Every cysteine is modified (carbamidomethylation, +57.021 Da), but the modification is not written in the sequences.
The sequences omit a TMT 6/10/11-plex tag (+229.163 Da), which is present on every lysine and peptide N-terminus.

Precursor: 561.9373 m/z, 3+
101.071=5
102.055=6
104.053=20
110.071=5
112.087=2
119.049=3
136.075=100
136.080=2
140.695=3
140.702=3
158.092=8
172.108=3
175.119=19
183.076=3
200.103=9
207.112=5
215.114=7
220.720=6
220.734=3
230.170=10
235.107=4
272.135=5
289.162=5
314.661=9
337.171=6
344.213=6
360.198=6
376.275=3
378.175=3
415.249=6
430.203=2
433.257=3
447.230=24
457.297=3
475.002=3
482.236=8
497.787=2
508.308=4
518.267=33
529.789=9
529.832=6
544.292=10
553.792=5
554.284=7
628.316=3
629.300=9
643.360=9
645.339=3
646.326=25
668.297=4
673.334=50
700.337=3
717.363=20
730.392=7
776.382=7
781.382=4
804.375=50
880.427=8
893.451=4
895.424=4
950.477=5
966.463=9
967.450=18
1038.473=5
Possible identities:
  GQEEMYAQASANR (prob. 99%)
Chemical formula: C66[13C]4H111N20[15N]O25S
Intensity explained: 75%
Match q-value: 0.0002
Residues the ladder does not order: G1-Q2
Peak labels:
101.071,imm. Q
102.055,imm. E
104.053,imm. M
112.087,imm. R-NH3
136.075,imm. Y
158.092,y1-NH3+
172.108,internal AQ-CO
175.119,y1+
200.103,internal AQ
207.112,internal YA-CO
215.114,y4-H2O++
230.170,intact tag
235.107,internal YA
272.135,y2-NH3+
289.162,y2+
314.661,y6-H2O++
360.198,y3+
415.249,b2+
430.203,y4-NH3+
447.230,y4+
518.267,y5+
544.292,b3+
628.316,y6-H2O+
629.300,y6-NH3+
645.339,a4+
646.326,y6+
673.334,b4+
700.337,y7-NH3+
717.363,y7+
776.382,a5+
804.375,b5+
880.427,y8+
1038.473,b7+
Probably co-isolated: NLGESYGR (2+, m/z 562.80): b2+ 457.297, y4+ 482.236, b4+ 643.360, y6+ 668.297, b5+ 730.392, y7+ 781.382, b6+ 893.451, b7+ 950.477

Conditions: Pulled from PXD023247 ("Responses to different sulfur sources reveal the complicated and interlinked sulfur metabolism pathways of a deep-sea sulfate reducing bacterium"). Source species: Oceanidesulfovibrio marinus. Digestion: trypsin. Fragment spectra were generated by HCD and measured on Q Exactive Plus.